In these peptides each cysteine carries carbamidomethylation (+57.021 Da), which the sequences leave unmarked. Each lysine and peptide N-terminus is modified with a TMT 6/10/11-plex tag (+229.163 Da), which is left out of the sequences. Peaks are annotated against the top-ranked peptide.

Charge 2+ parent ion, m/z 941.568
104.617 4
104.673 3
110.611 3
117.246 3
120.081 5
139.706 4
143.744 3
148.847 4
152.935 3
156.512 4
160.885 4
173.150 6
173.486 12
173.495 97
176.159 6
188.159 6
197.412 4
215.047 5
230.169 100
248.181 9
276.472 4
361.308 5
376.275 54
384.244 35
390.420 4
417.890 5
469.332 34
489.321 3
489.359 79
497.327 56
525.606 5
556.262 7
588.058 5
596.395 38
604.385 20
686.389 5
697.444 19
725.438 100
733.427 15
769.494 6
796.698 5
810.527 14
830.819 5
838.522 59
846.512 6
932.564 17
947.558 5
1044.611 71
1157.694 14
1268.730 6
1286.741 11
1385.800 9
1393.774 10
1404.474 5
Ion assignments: 725.438: b5, 230.169: whole tag, 489.359: y2, 1044.611: y7, 838.522: b6, 497.327: b3, 376.275: y1, 596.395: b4, 384.244: b2, 469.332: a3, 604.385: y3, 697.444: a5, 932.564: prec-H2O 2+, 733.427: y4, 810.527: a6, 1157.694: y8, 1286.741: y9, 1393.774: b11, 1385.800: y10, 556.262: int. PTLED, 1268.730: y9-H2O, 846.512: y5, 947.558: y6
Suggested sequence: PGIVELPTLEDLK, very strong
Formula: C81[13C]8H150N16[15N]2O25 | Theoretical neutral mass: 1881.1229 Da | Bonds covered: 11 of 12 | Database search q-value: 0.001 | Neutral mass: 1881.121 Da

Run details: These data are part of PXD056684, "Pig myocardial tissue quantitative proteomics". Source organism: Sus scrofa domesticus. Sample details: strain: Large White; material: myocardial tissue. Proteins were cut into peptides with trypsin. Setup: Orbitrap Fusion, HCD.